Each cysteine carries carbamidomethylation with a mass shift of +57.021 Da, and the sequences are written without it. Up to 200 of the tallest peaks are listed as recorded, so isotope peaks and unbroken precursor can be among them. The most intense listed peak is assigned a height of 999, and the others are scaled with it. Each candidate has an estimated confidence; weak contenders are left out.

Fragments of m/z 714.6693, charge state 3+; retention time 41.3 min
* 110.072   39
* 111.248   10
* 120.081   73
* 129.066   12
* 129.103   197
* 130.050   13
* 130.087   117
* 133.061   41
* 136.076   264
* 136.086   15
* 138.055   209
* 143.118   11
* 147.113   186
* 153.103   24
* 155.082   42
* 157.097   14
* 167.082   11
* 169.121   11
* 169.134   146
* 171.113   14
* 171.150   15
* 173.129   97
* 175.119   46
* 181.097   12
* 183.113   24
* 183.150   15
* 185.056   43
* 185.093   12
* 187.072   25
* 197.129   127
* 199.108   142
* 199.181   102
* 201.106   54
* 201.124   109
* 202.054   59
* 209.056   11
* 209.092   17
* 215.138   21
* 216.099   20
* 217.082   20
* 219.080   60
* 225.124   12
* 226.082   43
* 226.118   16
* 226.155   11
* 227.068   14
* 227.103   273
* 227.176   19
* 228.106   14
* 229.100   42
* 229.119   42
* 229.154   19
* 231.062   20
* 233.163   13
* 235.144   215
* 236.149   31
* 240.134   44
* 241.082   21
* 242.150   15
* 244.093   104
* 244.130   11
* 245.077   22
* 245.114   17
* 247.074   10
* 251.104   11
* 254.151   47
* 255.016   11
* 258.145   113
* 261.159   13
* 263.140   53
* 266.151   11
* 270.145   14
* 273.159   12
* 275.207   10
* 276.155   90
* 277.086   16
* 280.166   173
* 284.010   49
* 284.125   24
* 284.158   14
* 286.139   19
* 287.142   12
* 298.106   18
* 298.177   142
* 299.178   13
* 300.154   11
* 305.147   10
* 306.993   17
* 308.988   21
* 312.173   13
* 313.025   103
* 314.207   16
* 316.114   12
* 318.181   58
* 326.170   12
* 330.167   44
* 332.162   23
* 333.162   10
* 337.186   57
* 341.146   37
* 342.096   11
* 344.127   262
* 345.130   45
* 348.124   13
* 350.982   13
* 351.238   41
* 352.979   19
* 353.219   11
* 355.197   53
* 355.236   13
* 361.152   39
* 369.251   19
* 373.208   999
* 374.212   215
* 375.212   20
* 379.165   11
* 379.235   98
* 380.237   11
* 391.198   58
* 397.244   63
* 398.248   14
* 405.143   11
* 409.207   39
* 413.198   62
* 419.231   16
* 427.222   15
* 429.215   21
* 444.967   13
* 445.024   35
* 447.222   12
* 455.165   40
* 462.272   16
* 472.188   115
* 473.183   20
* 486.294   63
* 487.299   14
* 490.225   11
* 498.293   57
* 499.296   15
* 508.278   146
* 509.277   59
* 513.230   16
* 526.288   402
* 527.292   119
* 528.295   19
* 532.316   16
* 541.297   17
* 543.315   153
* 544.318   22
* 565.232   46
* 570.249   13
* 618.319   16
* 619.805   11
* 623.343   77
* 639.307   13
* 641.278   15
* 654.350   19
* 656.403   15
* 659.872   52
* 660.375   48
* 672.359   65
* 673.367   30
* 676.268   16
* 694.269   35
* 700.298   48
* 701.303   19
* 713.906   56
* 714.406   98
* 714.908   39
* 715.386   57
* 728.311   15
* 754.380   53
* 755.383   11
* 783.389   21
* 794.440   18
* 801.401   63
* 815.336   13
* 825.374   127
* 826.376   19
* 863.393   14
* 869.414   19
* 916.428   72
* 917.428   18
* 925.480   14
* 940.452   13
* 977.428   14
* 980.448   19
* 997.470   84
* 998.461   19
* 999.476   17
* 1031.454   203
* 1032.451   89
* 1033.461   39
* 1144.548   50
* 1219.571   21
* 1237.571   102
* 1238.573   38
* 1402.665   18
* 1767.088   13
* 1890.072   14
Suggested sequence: PVTVEPMDQLDDEEGLPEK as its M+1 isotope - strong, 90%
Chemical formula: C91H145N21O36S | Explained intensity: 63% | From protein: Non-POU domain-containing octamer-binding protein (NONO, Q15233) | Protein positions: 221-239 | Protein's organism: Homo sapiens
Fragment annotation:
| m/z | ion |
|---|---|
| 373.208 | y3 |
| 526.288 | b5 |
| 227.103 | int(EP) |
| 344.127 | int(PMD) |
| 374.212 | y3 isotope |
| 1031.454 | y9 |
| 129.103 | y1-H2O |
| 147.113 | y1 |
| 280.166 | b3-H2O |
| 543.315 | y5 |
| 169.134 | a2 |
| 508.278 | b5-H2O |
| 298.177 | b3 |
| 199.108 | int(EP-CO) |
| 197.129 | b2 |
| 527.292 | b5 isotope |
| 130.087 | y1-NH3 |
| 472.188 | int(PMDQ) |
| 258.145 | y2-H2O |
| 201.124 | int(VT) |
| 244.093 | int(DQ) |
| 379.235 | b4-H2O |
| 173.129 | int(VT-CO) |
| 276.155 | y2 |
| 1032.451 | y9 isotope |
| 997.470 | b9 |
| 623.343 | b6 |
| 916.428 | y8 |
| 672.359 | y6 |
| 397.244 | b4 |
| 486.294 | y4 |
| 801.401 | y7 |
| 219.080 | int(MD-CO) |
| 509.277 | b5-H2O isotope |
| 498.293 | a5 |
| 201.106 | int(PM-CO) |
| 355.197 | y3-H2O |
| 754.380 | b7 |
| 1144.548 | y10 |
| 700.298 | int(PMDQLD) |
| 345.130 | int(PMD) isotope |
| 330.167 | int(TVE) |
| 229.100 | int(PM) |
| 229.119 | int(VE) |
| 1033.461 | y9 2nd isotope |
| 673.367 | y6 isotope |
| 187.072 | int(EG) |
| 183.113 | int(VT-H2O) |
| 245.077 | int(DE) |
| 544.318 | y5 isotope |
| 783.389 | y7-H2O |
| 375.212 | y3 2nd isotope |
| 216.099 | int(DQ-CO) |
| 217.082 | int(DE-CO) |
| 231.062 | int(DD) |
| 980.448 | b9-NH3 |
| 528.295 | b5 2nd isotope |
| 701.303 | int(PMDQLD) isotope |
| 369.251 | a4 |
| 869.414 | b8 |
| 654.350 | y6-H2O |
| 298.106 | int(EEG-H2O) |
| 917.428 | y8 isotope |
| 209.092 | int(EP-H2O) |
| 427.222 | int(TVEP) |
| 242.150 | int(QL) |
| 499.296 | a5 isotope |
| 228.106 | int(EP) isotope |
| 398.248 | b4 isotope |
| 227.068 | int(DE-H2O) |
| 171.113 | int(GL) |
| 487.299 | y4 isotope |
| 299.178 | b3 isotope |
| 316.114 | int(EEG) |
| 326.170 | int(VEP) |
| 755.383 | b7 isotope |
| 300.154 | int(EGL) |
| 143.118 | int(GL-CO) |
| 380.237 | b4-H2O isotope |
| 247.074 | int(MD) |

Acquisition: This one is from Homo sapiens. For digestion, trypsin was used. Fragmentation by HCD.